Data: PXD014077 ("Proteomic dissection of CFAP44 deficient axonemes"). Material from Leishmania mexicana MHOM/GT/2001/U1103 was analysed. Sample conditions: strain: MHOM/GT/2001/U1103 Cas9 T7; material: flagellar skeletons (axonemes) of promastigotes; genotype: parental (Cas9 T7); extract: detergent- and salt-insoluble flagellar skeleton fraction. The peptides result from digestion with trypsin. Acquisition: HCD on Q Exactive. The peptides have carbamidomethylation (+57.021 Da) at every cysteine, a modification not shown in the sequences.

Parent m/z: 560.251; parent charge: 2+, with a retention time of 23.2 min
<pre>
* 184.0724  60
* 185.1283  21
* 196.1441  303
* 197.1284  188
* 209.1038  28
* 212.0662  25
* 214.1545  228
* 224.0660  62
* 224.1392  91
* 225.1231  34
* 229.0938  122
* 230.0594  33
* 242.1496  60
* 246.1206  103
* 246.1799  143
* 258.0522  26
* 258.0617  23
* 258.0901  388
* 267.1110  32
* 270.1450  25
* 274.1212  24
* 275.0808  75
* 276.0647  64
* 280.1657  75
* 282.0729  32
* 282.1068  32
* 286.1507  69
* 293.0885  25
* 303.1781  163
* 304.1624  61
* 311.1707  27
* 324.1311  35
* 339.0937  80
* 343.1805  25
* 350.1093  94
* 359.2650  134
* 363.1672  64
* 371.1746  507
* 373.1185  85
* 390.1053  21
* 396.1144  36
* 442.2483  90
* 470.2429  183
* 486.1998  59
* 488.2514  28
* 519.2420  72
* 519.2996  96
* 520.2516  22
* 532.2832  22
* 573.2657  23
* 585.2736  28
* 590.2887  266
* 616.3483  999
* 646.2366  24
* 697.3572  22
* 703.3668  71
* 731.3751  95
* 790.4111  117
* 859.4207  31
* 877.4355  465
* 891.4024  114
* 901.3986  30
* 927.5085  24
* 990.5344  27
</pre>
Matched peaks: 212.0662: b3-NH3; 229.0938: b3; 246.1799: y2; 359.2650: y3; 371.1746: internal PCL; 373.1185: internal CDP; 390.1053: internal NCD; 470.2429: internal PCLV; 486.1998: internal DPCL; 519.2996: y4; 616.3483: y5; 731.3751: y6; 891.4024: y7
First choice: GGNCDPCLVK
How sure: firm, 99%
Monoisotopic mass: 1118.4849 Da | Share of listed intensity explained: 39% | Bond coverage: 6 of 9 | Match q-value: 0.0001 | Observed mass: 1118.487 Da